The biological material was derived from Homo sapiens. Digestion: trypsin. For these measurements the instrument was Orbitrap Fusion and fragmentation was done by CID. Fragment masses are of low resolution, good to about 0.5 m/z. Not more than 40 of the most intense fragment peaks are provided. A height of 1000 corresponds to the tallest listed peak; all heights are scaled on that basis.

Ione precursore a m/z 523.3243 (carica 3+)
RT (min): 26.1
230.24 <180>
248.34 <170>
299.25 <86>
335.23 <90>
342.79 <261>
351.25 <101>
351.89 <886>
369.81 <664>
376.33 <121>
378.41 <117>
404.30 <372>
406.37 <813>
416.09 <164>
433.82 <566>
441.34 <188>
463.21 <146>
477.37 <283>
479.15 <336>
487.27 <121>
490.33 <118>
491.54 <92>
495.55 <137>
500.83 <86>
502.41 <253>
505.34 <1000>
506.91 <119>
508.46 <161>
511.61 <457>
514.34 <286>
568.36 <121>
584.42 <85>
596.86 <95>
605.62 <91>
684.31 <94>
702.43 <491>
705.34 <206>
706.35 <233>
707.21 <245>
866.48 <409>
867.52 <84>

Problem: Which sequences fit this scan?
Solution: [TMT6plex]-LPQK[Acetyl]QPQTK[TMT6plex] (99%)

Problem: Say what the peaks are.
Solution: 351.89: y4²⁺; 369.81: b4²⁺; 376.33: y1; 416.09: y5²⁺; 433.82: b5²⁺; 477.37: y2; 500.83: y6²⁺; 568.36: b3; 596.86: b8²⁺; 702.43: y4; 866.48: b5; 867.52: b5 iso1